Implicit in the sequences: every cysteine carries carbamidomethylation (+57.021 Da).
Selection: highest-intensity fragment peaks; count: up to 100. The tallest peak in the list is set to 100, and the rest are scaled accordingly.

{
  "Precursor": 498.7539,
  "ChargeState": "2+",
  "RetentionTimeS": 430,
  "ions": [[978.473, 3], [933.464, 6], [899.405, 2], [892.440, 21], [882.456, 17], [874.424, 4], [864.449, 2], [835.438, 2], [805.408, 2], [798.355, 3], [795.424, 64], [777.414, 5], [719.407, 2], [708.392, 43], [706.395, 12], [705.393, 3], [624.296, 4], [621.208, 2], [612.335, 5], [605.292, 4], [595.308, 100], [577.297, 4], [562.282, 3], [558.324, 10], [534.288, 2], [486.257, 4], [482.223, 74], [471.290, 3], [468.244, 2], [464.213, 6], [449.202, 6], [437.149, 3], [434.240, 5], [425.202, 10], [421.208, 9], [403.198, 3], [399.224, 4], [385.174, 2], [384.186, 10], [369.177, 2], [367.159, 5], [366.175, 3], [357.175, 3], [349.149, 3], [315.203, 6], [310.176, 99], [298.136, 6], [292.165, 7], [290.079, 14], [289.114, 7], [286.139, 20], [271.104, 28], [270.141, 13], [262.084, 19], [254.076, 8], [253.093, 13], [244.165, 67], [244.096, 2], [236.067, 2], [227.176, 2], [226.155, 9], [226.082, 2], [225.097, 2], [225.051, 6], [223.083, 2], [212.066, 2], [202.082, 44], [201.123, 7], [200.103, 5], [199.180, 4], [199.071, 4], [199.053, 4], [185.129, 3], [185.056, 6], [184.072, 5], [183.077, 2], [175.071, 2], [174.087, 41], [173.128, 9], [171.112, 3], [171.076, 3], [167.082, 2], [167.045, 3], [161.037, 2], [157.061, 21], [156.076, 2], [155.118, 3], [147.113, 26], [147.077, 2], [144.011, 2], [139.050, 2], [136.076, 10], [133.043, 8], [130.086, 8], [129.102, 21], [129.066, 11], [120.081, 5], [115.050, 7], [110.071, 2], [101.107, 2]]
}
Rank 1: NSSIIGDYK - high, 99%
Theoretical neutral mass: 995.4924 Da
Mass error: +0.9 ppm
Intensity explained: 65%
Bonds covered: 8 of 8
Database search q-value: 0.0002
Residues whose order the peaks leave open: none
Labelled peaks: [(101.107, "immonium K"), (129.102, "y1-18"), (130.086, "y1-17"), (136.076, "immonium Y"), (147.077, "int(SS-28)"), (147.113, "y1"), (157.061, "int(SS-18)"), (171.112, "int(IG)"), (173.128, "int(SI-28)"), (174.087, "a2"), (175.071, "int(SS)"), (184.072, "b2-18"), (185.056, "b2-17"), (199.180, "int(II-28)"), (201.123, "int(SI)"), (202.082, "b2"), (227.176, "int(II)"), (271.104, "b3-18"), (286.139, "int(IGD)"), (289.114, "b3"), (292.165, "y2-18"), (310.176, "y2"), (384.186, "b4-18"), (385.174, "b4-17"), (399.224, "int(IIGD)"), (425.202, "y3"), (449.202, "int(IGDY)"), (464.213, "y4-18"), (482.223, "y4"), (577.297, "y5-18"), (595.308, "y5"), (708.392, "y6"), (777.414, "y7-18"), (795.424, "y7"), (864.449, "y8-18"), (882.456, "y8")]
Probable co-eluting peptide: CEFSGGIPK [z=2] - y2 244.165, b2 290.079, b3 437.149, y5 471.290, y6 558.324, y7 705.393

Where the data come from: Digestion was done with trypsin. Instrument used: Orbitrap Fusion Lumos.